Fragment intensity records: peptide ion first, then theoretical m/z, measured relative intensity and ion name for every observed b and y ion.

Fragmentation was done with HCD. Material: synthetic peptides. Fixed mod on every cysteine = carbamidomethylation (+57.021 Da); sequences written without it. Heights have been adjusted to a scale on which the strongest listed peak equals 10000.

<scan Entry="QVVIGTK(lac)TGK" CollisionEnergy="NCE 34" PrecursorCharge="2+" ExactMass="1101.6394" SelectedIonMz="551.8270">
<mzs>147.113 204.134 228.134 305.182 327.203 388.729 505.298 606.346 663.367 776.451 875.520 974.588</mzs>
<intensities>3740 2573 2798 2159 1255 431 1366 1636 10000 5859 7061 363</intensities>
<label>"y1" "y2" "b2" "y3" "b3" "y7^2" "y4" "y5" "y6" "y7" "y8" "y9"</label>
</scan>

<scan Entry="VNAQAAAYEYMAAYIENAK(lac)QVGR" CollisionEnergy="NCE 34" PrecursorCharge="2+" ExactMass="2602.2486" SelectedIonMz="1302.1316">
<mzs>175.119 214.119 232.140 285.156 331.209 413.214 459.267 626.326 659.383 730.421 844.464 973.506 1086.590 1249.654 1320.691 1391.728 1522.768 1685.832 1814.874 1977.938</mzs>
<intensities>6504 9219 6353 6343 2651 2788 4934 1937 4209 2957 5190 6582 6343 9600 10000 9204 5552 4016 2396 1548</intensities>
<label>"y1" "b2" "y2" "b3" "y3" "b4" "y4" "b7" "y5" "y6" "y7" "y8" "y9" "y10" "y11" "y12" "y13" "y14" "y15" "y16"</label>
</scan>

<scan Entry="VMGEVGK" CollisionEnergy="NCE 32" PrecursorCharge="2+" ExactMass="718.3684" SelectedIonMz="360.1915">
<mzs>147.113 204.134 231.116 288.138 303.203 310.657 417.180 432.245 489.267 516.249 573.270 620.307</mzs>
<intensities>1212 4119 1212 122 3149 211 253 349 10000 17 3 7412</intensities>
<label>"y1" "y2" "b2" "b3" "y3" "y6^2" "b4" "y4" "y5" "b5" "b6" "y6"</label>
</scan>

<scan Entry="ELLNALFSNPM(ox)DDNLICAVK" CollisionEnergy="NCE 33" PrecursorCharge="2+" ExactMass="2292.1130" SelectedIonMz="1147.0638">
<mzs>147.113 243.134 541.298 876.918</mzs>
<intensities>10000 4712 4797 2317</intensities>
<label>"y1" "b2" "b5" "y15^2"</label>
</scan>

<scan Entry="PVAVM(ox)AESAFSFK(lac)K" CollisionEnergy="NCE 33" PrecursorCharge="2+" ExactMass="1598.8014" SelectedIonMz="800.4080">
<mzs>147.113 197.128 268.166 347.229 367.234 494.297 514.269 581.329 585.307 728.398 799.435 801.381 886.467 1015.509 1086.547 1233.582 1332.650 1403.688</mzs>
<intensities>485 507 808 380 230 147 68 210 90 155 122 10000 300 193 287 236 100 179</intensities>
<label>"y1" "b2" "b3" "y2" "b4" "y3" "b5" "y4" "b6" "y5" "y6" "b8" "y7" "y8" "y9" "y10" "y11" "y12"</label>
</scan>

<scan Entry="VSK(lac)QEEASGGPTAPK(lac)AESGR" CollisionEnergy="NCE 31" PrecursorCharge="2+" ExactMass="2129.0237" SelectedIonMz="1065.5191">
<mzs>175.119 187.108 232.140 319.172 387.224 448.215 515.282 519.252 644.325 679.339 719.368 773.368 816.421 844.405 887.458 949.953 988.458 988.506 1045.480 1085.559 1142.580 1199.601 1243.580 1286.634 1314.617 1357.671 1486.713 1615.756</mzs>
<intensities>435 103 658 2756 261 543 314 686 829 97 621 678 10000 839 526 338 85 262 276 2559 3499 2073 130 3054 541 2181 66 369</intensities>
<label>"y1" "b2" "y2" "y3" "b3" "y4" "b4" "y5" "b5" "y14^2" "y6" "b6" "y7" "b7" "y8" "b18^2" "b9" "y9" "b10" "y10" "y11" "y12" "b12" "y13" "b13" "y14" "y15" "y16"</label>
</scan>

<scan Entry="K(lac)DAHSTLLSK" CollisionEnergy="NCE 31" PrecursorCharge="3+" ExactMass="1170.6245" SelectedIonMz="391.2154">
<mzs>147.113 234.145 262.627 324.700 347.229 356.667 393.229 413.209 428.748 460.313 469.751 486.261 513.267 524.246 561.361 611.278 648.393 712.326 785.452 825.410 938.494 971.516</mzs>
<intensities>10000 1748 954 37 718 247 1354 108 415 577 11 2517 68 517 324 480 555 360 54 519 74 7</intensities>
<label>"y1" "y2" "b4^2" "y6^2" "y3" "b6^2" "y7^2" "b7^2" "y8^2" "y4" "b8^2" "y9^2" "b9^2" "b4" "y5" "b5" "y6" "b6" "y7" "b7" "b8" "y9"</label>
</scan>